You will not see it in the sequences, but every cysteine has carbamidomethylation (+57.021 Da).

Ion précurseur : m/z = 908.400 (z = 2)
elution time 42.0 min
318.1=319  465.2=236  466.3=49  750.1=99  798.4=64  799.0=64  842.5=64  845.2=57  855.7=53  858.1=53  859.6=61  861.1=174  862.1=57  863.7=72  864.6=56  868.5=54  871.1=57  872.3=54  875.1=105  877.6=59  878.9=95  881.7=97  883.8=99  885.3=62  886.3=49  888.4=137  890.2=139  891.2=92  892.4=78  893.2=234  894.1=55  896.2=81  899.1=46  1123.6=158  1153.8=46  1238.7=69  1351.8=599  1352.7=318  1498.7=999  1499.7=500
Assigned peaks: 318.1 is y3 +PSD | 465.2 is y4 +F | 1352.7 is y12 | 1499.7 is y13 +F | 1123.6 is b10 | 1238.7 is b11 +D | 1351.8 is b12 +I | 1498.7 is b13 +F | 750.1 is b13²⁺ | 466.3 is y4+i
Peptide matches:
#1 KTSFDQDSDVDIFPSD (probable)
Formula: C78H114N18O32
Theoretical neutral mass: 1814.7847 Da
Explained intensity: 58%
Bond coverage: 6 of 15
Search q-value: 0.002
Taxon: Homo sapiens
Precursor neutral mass: 1814.785 Da
Specificity: one end was not made by the enzyme

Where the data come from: The sample originates from Homo sapiens. Recorded for this sample: strain: HEK293 (protein source); material: recombinant deubiquitinated TOP2B protein, gel band; method: nano C18 LC-MS/MS, LTQ-Orbitrap Velos Pro, CID top-10. Proteolysis: trypsin. Ions fragmented via CID. MS2 resolution: low (0.5 m/z tolerance).